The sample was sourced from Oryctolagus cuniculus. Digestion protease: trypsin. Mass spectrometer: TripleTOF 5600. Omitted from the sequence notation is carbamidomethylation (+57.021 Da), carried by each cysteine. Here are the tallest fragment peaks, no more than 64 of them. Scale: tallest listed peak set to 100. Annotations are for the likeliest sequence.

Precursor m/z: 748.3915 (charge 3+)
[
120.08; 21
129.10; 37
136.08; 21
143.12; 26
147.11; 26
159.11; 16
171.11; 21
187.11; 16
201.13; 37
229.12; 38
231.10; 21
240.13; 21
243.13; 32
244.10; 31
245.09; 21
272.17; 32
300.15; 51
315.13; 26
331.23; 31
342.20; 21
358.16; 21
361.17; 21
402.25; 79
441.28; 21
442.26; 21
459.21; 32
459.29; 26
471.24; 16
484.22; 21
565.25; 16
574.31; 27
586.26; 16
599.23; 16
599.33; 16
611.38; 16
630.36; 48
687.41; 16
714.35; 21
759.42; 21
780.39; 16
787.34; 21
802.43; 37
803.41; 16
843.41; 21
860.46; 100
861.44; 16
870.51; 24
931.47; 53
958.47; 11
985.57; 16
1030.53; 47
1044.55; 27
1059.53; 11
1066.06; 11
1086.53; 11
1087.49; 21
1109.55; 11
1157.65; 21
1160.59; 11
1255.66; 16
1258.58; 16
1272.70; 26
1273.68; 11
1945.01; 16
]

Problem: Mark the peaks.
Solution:
129.10	y1-H2O
147.11	y1
201.13	b2
300.15	int GLE
342.20	int DLL
442.26	y4-NH3
459.29	y4
471.24	int DLLE
574.31	y5
599.33	b6
687.41	y6
714.35	b7
802.43	y7
843.41	b8
931.47	y8
1044.55	y9
1086.53	b10
1157.65	y10
1255.66	y11-NH3

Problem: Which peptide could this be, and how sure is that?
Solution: LSVGLEDEKDLLEDIDQALK - high

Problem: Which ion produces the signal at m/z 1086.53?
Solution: That peak, m/z 1086.53, is b10: the first 10 residues (LSVGLEDEKD), charge 1+.

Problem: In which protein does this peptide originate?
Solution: Cystathionine gamma-lyase (CTH, G1ST90), residues 376 to 395.

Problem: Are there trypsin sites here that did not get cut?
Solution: missed=1; after K9.

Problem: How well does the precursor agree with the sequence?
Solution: Calculated m/z: 748.3933; error: -2.4 ppm.